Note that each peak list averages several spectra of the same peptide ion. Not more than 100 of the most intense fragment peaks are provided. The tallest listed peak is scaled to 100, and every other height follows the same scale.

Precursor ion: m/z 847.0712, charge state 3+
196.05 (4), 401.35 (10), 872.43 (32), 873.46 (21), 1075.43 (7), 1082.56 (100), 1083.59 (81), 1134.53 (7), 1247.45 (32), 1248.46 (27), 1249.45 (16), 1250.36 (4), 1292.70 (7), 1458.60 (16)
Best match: IHLDASMSC(mmts)AGDPIPLAPETVAER
Estimated confidence: 60%
Other contenders: something else - 40%
Annotated peaks: 401.35 y7(2+); 872.43 y8; 873.46 y8 iso1; 1075.43 b10; 1082.56 y10; 1083.59 y10 iso1; 1247.45 b12; 1248.46 b12 iso1; 1292.70 y12

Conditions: Derived from Escherichia coli. How were the ions fragmented? By HCD. Fragment masses are of low resolution, good to about 0.5 m/z.